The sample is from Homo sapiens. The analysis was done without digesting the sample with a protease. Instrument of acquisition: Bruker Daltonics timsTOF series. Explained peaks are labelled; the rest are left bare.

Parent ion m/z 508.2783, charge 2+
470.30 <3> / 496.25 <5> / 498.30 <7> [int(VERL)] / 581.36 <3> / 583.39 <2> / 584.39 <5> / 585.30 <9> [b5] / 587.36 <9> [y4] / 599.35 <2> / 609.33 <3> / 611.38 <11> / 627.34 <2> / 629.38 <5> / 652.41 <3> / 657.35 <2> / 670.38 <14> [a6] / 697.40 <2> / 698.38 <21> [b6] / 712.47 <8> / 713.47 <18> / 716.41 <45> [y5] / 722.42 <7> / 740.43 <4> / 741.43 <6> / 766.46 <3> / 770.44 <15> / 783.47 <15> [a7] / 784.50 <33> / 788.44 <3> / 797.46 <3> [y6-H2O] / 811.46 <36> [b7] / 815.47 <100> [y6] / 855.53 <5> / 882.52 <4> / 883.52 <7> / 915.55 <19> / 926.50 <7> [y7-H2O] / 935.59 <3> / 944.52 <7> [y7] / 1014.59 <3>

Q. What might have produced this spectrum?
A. AEVERLLW - 0.99

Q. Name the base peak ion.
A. You are looking at y6 at m/z 815.47, which corresponds to the last 6 residues (VERLLW), charge 1+.

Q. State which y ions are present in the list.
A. y4, y5, y6 and y7.

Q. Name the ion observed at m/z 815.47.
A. At m/z 815.47 the ion is y6, which denotes the last 6 residues (VERLLW), charge 1+.

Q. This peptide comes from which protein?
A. Laminin subunit alpha-5 (LAMA5, O15230), residues 2317 to 2324.